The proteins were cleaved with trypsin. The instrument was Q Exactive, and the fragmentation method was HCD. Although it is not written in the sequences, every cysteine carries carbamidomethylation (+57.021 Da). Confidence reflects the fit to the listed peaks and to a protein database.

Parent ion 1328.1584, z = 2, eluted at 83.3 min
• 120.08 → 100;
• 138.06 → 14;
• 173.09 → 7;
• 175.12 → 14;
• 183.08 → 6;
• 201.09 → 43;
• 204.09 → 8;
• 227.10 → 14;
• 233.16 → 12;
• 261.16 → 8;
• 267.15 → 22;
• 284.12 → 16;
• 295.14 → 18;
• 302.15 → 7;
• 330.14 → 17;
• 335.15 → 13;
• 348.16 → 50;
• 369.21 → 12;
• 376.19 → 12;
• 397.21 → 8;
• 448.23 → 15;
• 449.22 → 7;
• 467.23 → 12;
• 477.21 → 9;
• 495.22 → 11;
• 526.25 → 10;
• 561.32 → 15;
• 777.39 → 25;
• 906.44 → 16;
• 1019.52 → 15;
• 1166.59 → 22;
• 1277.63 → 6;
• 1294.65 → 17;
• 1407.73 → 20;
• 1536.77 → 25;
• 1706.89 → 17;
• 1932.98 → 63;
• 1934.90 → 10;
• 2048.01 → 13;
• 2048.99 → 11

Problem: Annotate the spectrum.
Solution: 120.08 = immonium F, 173.09 = a2, 175.12 = y1, 183.08 = b2-H2O, 201.09 = b2, 227.10 = internal PE, 233.16 = internal FI-CO, 261.16 = internal FI, 267.15 = internal FF-CO, 284.12 = internal PEG, 295.14 = internal FF, 330.14 = b3-H2O, 335.15 = y2, 348.16 = b3, 376.19 = internal FID, 397.21 = internal PEGI, 448.23 = y3, 467.23 = a4, 477.21 = b4-H2O, 495.22 = b4, 526.25 = internal PEGIE, 561.32 = y4, 777.39 = y6, 906.44 = y7, 1019.52 = y8, 1166.59 = y9, 1277.63 = y10-NH3, 1294.65 = y10, 1407.73 = y11, 1536.77 = y12, 1706.89 = y14, 1932.98 = y16, 2048.01 = y17

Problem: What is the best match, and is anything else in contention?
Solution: EAFFIDPEGIELQFLESEIICR (0.99)

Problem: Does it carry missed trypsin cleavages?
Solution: None.

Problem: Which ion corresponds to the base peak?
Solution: mz=120.08; ion=immonium F; description=the immonium ion of phenylalanine